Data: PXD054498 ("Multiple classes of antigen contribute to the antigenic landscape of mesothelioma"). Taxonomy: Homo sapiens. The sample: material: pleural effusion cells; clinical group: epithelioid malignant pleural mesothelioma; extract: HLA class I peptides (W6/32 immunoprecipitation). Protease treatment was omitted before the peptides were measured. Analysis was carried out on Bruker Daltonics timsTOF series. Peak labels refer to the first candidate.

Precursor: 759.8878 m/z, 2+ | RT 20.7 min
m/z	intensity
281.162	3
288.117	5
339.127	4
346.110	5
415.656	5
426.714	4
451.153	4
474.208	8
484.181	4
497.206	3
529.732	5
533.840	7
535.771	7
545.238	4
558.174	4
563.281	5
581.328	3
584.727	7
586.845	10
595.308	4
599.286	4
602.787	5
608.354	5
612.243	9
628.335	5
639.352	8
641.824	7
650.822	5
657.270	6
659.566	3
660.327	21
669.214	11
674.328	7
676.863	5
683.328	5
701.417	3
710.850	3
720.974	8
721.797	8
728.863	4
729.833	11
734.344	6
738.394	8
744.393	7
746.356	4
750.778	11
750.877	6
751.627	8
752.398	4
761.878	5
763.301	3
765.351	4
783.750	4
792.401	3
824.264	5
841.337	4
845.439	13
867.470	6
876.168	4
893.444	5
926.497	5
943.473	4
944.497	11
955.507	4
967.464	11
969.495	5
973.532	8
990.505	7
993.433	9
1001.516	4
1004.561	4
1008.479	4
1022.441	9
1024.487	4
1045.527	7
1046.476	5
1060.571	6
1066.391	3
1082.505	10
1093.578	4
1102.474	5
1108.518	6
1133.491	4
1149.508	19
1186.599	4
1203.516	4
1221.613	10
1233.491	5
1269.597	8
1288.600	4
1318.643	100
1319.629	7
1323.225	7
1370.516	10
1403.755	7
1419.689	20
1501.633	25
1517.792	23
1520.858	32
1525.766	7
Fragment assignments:
346.11,y3
474.21,y4
674.33,y6
1108.52,y10
1221.61,y11
1318.64,y12
1419.69,y13
746.36,b7
845.44,b8
944.50,b9
1045.53,b10
943.47,y9-CH4SO
602.79,y11-NH3^2+
650.82,y12-H2O^2+
581.33,b6-H2O
926.50,b9-H2O
750.88,precursor-H2O^2+
1319.63,y12 13C
ID: VTPLTSM(ox)VVTKPDD - confident, 99%
Mods: oxidation on M7
Formula: C65H111N15O24S
Monoisotopic mass: 1517.7647 Da
Error: -2.4 ppm
Bonds covered: 9 of 13
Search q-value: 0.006
From protein: Inter-alpha-trypsin inhibitor heavy chain H4 (ITIH4, Q14624)
Order not fixed by the main ion series: T5-M7, P12-D14